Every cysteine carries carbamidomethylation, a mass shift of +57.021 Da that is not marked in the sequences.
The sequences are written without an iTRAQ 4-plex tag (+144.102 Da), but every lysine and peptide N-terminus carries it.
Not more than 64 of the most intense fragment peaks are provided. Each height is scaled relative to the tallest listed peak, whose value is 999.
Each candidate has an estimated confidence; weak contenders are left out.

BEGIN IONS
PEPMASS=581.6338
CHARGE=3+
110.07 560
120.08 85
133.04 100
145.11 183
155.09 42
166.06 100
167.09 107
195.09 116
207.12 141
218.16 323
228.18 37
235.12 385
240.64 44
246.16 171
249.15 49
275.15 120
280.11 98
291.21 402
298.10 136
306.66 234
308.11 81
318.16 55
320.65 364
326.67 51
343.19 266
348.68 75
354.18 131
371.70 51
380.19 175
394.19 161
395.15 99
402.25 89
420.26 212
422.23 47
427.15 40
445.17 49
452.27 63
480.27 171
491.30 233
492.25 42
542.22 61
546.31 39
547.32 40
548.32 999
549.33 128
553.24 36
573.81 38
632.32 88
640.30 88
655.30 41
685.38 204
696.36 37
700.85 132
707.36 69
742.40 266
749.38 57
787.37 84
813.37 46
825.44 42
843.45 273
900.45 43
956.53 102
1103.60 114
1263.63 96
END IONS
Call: TPHCFLTGHGAEK
How sure: 0.99
Not ruled out: none
Mods: only the fixed ones
Molecular formula: C71[13C]6H119N21[15N]2O21S
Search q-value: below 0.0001
Protein's organism: Mus musculus
Assigned peaks: 110.07: imm. H | 120.08: imm. F | 133.04: imm. C(cam) | 145.11: intact tag | 167.09: internal GH-CO | 195.09: internal GH | 207.12: internal PH-CO | 218.16: a1 | 235.12: internal PH | 240.64: b3++ | 246.16: b1 | 280.11: internal CF-CO | 291.21: y1 | 298.10: internal HC | 308.11: internal CF | 320.65: b4++ | 343.19: y5++ | 371.70: y6++ | 394.19: b5++ | 395.15: internal PHC | 402.25: y2-H2O | 420.26: y2 | 422.23: y7++ | 445.17: internal HCF | 452.27: a3 | 480.27: b3 | 491.30: y3 | 492.25: b7-H2O++ | 542.22: internal PHCF | 548.32: y4 | 632.32: y10++ | 640.30: b4 | 655.30: internal PHCFL | 685.38: y5 | 700.85: y11++ | 742.40: y6 | 749.38: y12++ | 787.37: b5 | 825.44: y7-H2O | 843.45: y7 | 900.45: b6 | 956.53: y8 | 1103.60: y9 | 1263.63: y10

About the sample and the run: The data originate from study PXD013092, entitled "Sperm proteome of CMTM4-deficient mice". Sampled organism(s): Mus musculus. The sample: material: sperm; itraq mix: Cmtm4 knockout and wild type. The sample was digested using trypsin. The data come from Q Exactive.